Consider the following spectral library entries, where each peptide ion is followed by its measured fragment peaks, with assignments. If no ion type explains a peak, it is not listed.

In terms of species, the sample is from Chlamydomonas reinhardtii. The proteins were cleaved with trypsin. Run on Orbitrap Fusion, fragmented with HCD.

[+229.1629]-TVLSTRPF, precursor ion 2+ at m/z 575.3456
112.09 : 5 imm. R-NH3
230.17 : 27 cleaved tag
263.14 : 65 y2
303.22 : 7 a1
331.22 : 20 b1
402.21 : 7 y3-NH3
402.29 : 4 a2
419.24 : 3 y3
430.29 : 39 b2
435.27 : 4 b6-H2O 2+
444.28 : 100 b6 2+
492.81 : 10 b7 2+
520.29 : 3 y4
543.37 : 28 b3
566.34 : 28 prec-H2O 2+
607.32 : 12 y5
612.39 : 4 b4-H2O
630.40 : 24 b4
703.45 : 4 a5
713.44 : 7 b5-H2O
720.41 : 22 y6
731.45 : 15 b5
819.48 : 31 y7
870.53 : 47 b6-NH3
887.56 : 4 b6
Confidence in the match: almost certain, 99%

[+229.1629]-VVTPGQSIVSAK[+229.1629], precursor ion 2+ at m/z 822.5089
230.17 : 38 cleaved tag
283.14 : 4 internal PGQ
301.24 : 19 a1
329.24 : 42 b1
376.27 : 15 y1
400.31 : 5 a2
428.31 : 46 b2
447.31 : 10 y2
472.30 : 4 y7-H2O 2+
501.36 : 6 a3
529.36 : 66 b3
534.35 : 32 y3
558.34 : 7 y9 2+
633.42 : 20 y4
746.50 : 8 y5
811.49 : 9 b6
813.51 : 14 prec-H2O 2+
833.53 : 15 y6
898.52 : 10 b7
961.58 : 6 y7
1011.61 : 12 b8
1018.61 : 10 y8
1110.67 : 13 b9
1115.66 : 100 y9
1197.70 : 6 b10
1216.71 : 35 y10
1268.75 : 5 b11
1315.78 : 31 y11
Confidence in the match: almost certain, 99%

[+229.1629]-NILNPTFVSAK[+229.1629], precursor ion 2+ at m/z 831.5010
230.17 : 44 cleaved tag
316.22 : 5 a1
344.21 : 44 b1
376.28 : 35 y1
429.30 : 24 a2
447.31 : 15 y2
457.30 : 48 b2
534.35 : 36 y3
542.39 : 6 a3
570.38 : 51 b3
633.42 : 19 y4
656.43 : 10 a4
667.40 : 6 b4-NH3
684.43 : 83 b4
780.49 : 16 y5
822.50 : 16 prec-H2O 2+
822.99 : 39 prec-NH3 2+
881.52 : 12 y6
960.57 : 6 y7-H2O
978.58 : 100 y7
1011.58 : 7 b7-H2O
1029.59 : 12 b7
1075.60 : 4 y8-NH3
1092.63 : 43 y8
1128.66 : 15 b8
1205.71 : 29 y9
1215.70 : 9 b9
1216.70 : 11 b9 13C
1318.79 : 8 y10
Confidence in the match: almost certain, 99%

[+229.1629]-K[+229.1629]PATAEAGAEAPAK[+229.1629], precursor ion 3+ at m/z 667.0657
201.09 : 3 internal AE
230.17 : 11 cleaved tag
258.11 : 2 internal EAG
272.69 : 21 y3 2+
294.22 : 6 b1 2+
308.21 : 2 y4 2+
329.15 : 3 internal AEAG
376.28 : 16 y1
378.26 : 3 b3 2+
428.79 : 8 b4 2+
447.31 : 12 y2
464.31 : 8 b5 2+
528.83 : 41 b6 2+
544.37 : 100 y3
559.44 : 2 a1
564.35 : 29 b7 2+
587.43 : 17 b1
592.86 : 49 b8 2+
615.40 : 33 y4
628.38 : 47 b9 2+
661.06 : 10 prec-H2O 3+
683.89 : 2 b10-H2O 2+
692.90 : 72 b10 2+
726.43 : 3 y5-H2O
728.42 : 37 b11 2+
744.45 : 19 y5
755.52 : 2 b3
815.48 : 9 y6
856.56 : 3 b4
872.51 : 20 y7
927.61 : 3 b5
943.54 : 10 y8
1056.65 : 7 b6
1072.59 : 3 y9
1127.69 : 3 b7
1143.62 : 2 y10
1184.71 : 3 b8
1255.74 : 3 b9
1384.78 : 5 b10
1412.76 : 4 y13
1455.82 : 4 b11
Confidence in the match: almost certain, 99%

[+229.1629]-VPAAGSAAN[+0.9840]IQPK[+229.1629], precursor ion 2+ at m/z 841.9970
169.10 : 3 internal PA
230.17 : 65 cleaved tag
240.13 : 5 internal PAA
301.24 : 51 a1
329.24 : 100 b1
376.28 : 8 y1
384.19 : 3 internal PAAGS
426.29 : 3 b2
455.23 : 3 internal PAAGSA
473.33 : 91 y2
497.33 : 10 b3
540.37 : 2 a4
568.37 : 9 b4
583.38 : 6 y3-H2O
584.36 : 13 y3-NH3
601.39 : 23 y3
625.39 : 4 b5
677.88 : 14 y12 2+
712.42 : 7 b6
714.47 : 61 y4
783.46 : 9 b7
812.47 : 3 y5-NH3
829.50 : 28 y5
833.00 : 5 prec-H2O 2+
854.49 : 13 b8
900.54 : 13 y6
969.52 : 46 b9
971.56 : 8 y7
1058.60 : 5 y8
1082.60 : 14 b10
1115.62 : 11 y9
1186.66 : 6 y10
1210.67 : 17 b11
1257.69 : 3 y11
1336.74 : 2 y12-H2O
1337.74 : 4 y12-NH3
1354.75 : 64 y12
Confidence in the match: almost certain, 99%

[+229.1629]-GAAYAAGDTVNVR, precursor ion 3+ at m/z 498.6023
115.09 : 3 internal AA-CO
136.08 : 29 imm. Y
143.08 : 3 internal AA
175.12 : 9 y1
214.12 : 3 internal VN
230.17 : 17 cleaved tag
274.10 : 3 internal GDT
274.19 : 4 y2
330.23 : 2 a2
358.23 : 8 b2
371.20 : 5 y3-NH3
371.70 : 3 y7-H2O 2+
388.23 : 18 y3
401.27 : 5 a3
429.27 : 57 b3
487.30 : 20 y4
564.34 : 16 a4
588.35 : 40 y5
592.33 : 100 b4
635.37 : 10 a5
663.37 : 69 b5
685.37 : 3 y6-H2O
703.38 : 22 y6
734.41 : 8 b6
742.39 : 9 y7-H2O
760.40 : 59 y7
813.43 : 4 y8-H2O
831.43 : 25 y8
902.47 : 6 y9
906.45 : 3 b8
Confidence in the match: almost certain, 99%